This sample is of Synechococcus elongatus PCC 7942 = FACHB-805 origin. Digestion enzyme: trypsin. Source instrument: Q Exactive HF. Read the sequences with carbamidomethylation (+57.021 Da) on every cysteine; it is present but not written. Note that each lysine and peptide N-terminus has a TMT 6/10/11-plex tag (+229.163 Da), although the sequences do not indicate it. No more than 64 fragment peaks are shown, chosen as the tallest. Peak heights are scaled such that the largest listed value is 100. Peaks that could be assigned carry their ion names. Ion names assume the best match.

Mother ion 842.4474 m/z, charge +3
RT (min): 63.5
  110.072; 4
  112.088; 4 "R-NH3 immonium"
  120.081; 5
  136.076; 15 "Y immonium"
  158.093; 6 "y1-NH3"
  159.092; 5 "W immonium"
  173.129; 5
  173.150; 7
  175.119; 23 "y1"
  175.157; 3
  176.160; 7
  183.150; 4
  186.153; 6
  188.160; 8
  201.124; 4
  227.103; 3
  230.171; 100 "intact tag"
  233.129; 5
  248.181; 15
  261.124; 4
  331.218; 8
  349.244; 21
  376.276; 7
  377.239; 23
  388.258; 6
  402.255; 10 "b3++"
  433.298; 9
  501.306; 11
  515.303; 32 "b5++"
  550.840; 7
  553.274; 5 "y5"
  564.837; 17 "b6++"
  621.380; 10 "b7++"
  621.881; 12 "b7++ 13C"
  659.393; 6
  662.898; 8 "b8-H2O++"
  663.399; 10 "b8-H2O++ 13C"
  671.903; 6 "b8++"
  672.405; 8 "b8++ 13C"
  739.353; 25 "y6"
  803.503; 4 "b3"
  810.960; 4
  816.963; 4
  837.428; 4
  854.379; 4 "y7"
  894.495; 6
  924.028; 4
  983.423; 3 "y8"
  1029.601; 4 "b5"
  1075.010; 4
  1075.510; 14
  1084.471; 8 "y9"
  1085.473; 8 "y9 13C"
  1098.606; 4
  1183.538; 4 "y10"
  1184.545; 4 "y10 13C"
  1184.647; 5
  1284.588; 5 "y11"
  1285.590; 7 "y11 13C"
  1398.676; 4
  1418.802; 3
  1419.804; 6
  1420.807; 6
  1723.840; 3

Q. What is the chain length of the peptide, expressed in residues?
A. 18 residues.

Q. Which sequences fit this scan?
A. SKEPEVLTVTEDWGAYSR
Confidence: 99%
Other candidates: none found

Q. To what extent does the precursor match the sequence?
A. Calculated m/z 842.4478 implies an error of -0.5 ppm.

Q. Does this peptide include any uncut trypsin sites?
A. 1, on the C-terminal side of K2.

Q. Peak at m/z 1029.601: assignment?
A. The ion at m/z 1029.601 is b5, corresponding to the first 5 residues (SKEPE), charge 1+.

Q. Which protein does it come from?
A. DUF1816 domain-containing protein (Synpcc7942_2118, Q31LC1), residues 66 to 83.